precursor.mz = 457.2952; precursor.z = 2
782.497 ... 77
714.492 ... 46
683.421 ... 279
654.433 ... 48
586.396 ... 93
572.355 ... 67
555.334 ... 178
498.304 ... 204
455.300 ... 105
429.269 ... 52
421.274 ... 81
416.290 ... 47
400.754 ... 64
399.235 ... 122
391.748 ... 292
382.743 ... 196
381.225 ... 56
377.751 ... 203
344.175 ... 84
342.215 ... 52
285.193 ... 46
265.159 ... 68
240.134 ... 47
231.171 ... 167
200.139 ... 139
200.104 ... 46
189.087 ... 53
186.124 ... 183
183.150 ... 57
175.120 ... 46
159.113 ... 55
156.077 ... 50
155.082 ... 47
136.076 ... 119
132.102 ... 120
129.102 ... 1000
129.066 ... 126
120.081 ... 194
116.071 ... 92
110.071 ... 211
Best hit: GAAKAVGKVI (prob. 50%); else GAAKAVGKVL (prob. 50%)
Mass alone cannot separate the I and L versions.
Peak labels, assuming the first: b2 = 129.07 | y1 = 132.10 | GK internal = 186.12 | b3 = 200.10 | AK internal = 200.14 | y2 = 231.17 | VGK internal = 285.19 | b8^2+ = 342.22 | b5-H2O = 381.23 | b9-H2O^2+ = 382.74 | b9^2+ = 391.75 | b5 = 399.24 | y4 = 416.29 | b6 = 498.30 | y6 = 586.40 | b8 = 683.42 | y7 = 714.49 | b9 = 782.50

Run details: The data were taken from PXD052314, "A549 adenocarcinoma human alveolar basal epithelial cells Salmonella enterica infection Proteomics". Species in the dataset: Escherichia coli and Homo sapiens. Experimental condition: strain: A549; material: cells. Protease: none. Fragmentation by HCD; spectra measured on Orbitrap Exploris 480.